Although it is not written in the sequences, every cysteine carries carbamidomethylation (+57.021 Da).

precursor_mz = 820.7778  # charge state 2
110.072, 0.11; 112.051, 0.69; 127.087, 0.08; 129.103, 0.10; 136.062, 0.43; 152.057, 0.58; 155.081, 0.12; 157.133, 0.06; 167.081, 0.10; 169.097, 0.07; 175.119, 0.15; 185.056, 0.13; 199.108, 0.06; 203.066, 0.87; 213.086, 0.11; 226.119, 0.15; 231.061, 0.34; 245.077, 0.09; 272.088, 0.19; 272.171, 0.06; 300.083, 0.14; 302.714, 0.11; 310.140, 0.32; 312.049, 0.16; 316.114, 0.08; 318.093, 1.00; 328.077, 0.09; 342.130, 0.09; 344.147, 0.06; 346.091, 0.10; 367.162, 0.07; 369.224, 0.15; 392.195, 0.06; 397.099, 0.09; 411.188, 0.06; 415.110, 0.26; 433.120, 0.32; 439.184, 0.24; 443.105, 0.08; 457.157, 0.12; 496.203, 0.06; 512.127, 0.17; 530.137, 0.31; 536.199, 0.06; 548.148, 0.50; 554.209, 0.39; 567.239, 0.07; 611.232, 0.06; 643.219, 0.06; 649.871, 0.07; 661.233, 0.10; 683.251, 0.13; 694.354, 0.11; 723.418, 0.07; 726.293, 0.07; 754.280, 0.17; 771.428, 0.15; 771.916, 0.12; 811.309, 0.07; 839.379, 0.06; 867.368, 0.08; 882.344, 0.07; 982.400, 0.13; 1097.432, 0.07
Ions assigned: 226.119 b3 | 567.239 b6 | 811.309 b8 | 882.344 b9 | 203.066 y2-H3PO4 | 318.093 y3-H3PO4 | 433.120 y4-H3PO4 | 548.148 y5-H3PO4 | 661.233 y6-H3PO4 | 310.140 int. PPD | 316.114 int. DEA | 342.130 int. PDE | 344.147 int. LDD | 346.091 int. DDD | 367.162 int. GPPD | 439.184 int. PPDE | 457.157 int. PDED | 554.209 int. PPDED | 683.251 int. PPDEDE
Best match: AGPPDEDEALDDDS[+79.9663]D (99%)
Modified residues: phosphorylation on S14
Molecular formula: C61H90N15O36P
Precursor mass error: -0.0 ppm
Bonds covered: 4 of 14
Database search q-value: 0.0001
From protein: DNA polymerase epsilon subunit D (NCU03073, Q7SDT7)
Position in protein: 383-397
Organism: Neurospora crassa

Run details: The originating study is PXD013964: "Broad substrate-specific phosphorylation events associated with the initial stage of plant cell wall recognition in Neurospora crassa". Derived from Neurospora crassa. The sample: strain: FGSC 2489; genotype: wild type; medium: Vogel's salts, pre-grown on 2% sucrose; treatment: cellobiose; dose: 0.5%; time: 2 minute; extract: IMAC phosphopeptide enrichment. Proteins were proteolysed with trypsin. Instrument: Q Exactive.